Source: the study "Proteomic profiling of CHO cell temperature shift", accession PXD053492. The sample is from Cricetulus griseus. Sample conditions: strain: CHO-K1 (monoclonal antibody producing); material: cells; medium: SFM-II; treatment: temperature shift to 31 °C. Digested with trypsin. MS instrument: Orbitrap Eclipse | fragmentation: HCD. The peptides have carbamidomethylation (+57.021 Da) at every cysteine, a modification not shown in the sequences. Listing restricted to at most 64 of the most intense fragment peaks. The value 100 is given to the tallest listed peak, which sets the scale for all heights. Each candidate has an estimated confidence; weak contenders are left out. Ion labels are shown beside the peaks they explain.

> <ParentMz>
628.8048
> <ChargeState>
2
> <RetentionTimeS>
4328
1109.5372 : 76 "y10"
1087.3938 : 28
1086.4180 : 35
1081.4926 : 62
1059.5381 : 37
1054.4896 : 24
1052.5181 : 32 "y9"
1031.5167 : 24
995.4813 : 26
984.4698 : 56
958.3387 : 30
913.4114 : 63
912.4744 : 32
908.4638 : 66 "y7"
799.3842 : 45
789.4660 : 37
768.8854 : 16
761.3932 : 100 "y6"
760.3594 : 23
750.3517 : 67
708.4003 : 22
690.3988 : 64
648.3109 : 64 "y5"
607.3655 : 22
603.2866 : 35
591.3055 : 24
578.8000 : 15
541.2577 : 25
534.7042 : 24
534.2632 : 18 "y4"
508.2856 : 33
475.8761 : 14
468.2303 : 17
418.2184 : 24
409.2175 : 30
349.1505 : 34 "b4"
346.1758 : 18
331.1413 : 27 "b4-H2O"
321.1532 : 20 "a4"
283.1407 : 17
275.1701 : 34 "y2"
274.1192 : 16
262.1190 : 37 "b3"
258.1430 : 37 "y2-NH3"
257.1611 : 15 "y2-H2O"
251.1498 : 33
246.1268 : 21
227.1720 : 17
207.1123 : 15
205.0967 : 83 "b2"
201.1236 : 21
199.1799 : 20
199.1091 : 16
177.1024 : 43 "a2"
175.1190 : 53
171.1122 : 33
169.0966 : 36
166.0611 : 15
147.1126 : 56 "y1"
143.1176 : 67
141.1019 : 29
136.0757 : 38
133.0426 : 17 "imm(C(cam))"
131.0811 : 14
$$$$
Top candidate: FGGSFLNCVQK (99%)
Mods: only the fixed ones
Elemental formula: C56H85N15O16S
Backbone bonds with an ion: 9 of 10
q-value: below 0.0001